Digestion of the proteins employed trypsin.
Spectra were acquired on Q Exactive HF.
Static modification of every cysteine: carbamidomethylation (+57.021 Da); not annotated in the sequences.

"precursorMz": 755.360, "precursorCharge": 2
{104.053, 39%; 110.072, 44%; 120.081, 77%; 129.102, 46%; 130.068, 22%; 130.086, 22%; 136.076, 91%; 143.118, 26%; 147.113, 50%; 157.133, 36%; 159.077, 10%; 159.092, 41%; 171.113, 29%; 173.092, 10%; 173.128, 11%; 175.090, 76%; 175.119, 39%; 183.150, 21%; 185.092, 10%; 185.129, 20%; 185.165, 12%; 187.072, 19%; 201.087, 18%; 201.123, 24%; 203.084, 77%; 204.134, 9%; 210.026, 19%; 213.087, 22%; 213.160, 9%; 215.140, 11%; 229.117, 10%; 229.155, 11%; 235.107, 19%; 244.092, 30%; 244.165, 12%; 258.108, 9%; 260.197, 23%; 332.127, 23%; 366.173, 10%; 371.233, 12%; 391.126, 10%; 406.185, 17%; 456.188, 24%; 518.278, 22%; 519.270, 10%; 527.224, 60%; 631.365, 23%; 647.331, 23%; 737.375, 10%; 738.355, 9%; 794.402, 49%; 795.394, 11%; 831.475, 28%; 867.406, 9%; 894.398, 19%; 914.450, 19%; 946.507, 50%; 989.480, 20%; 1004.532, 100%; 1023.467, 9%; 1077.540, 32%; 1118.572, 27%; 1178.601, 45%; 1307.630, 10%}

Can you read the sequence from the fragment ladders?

The neutral mass calculated from the precursor m/z 755.360 and charge 2+ is 1508.705 Da.

y series, read from the C-terminus, starting from water plus a proton (19.018):
y1 147.113: +128.095 = K
y2 260.197: +113.084 = L/I
y4 518.278: +258.081 = a mass that would fit E + E
y5 631.365: +113.087 = L/I
y7 831.475: +200.110 = a gap that could be L/I + S, or T + V
y8 946.507: +115.032 = D
y9 1077.540: +131.033 = M
y10 1178.601: +101.061 = T
y11 1307.630: +129.029 = E
Going from the last y ion to the whole peptide (MH+): 202.08 = a gap that could be A + M, or T + T

Take a proton (1.007) as the start and read the b series from the N-terminus:
b2 203.084: +202.077 = a gap that could be A + M, or D + S, or T + T
b3 332.127: +129.043 = E

Reading, N- to C-terminus: [gap 202.077]ETMD[gap 200.110]L[gap 258.081]LK (unresolved stretches are given as masses). Any L could be I.

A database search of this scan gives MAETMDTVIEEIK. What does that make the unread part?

MA weighs 202.078, for the gap of 202.077.
TV weighs 200.116, for the gap of 200.110.
EE weighs 258.085, for the gap of 258.081.
Peptide mass: 1508.710 Da (calculated).

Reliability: almost certain, 99%
Matched peaks: 147.113 [y1], 260.197 [y2], 518.278 [y4], 631.365 [y5], 831.475 [y7], 946.507 [y8], 1077.540 [y9], 1178.601 [y10], 1307.630 [y11], 203.084 [b2], 332.127 [b3], 129.102 [y1-H2O], 130.086 [y1-NH3], 371.233 [y3-H2O], 175.090 [a2], 104.053 [imm(M)]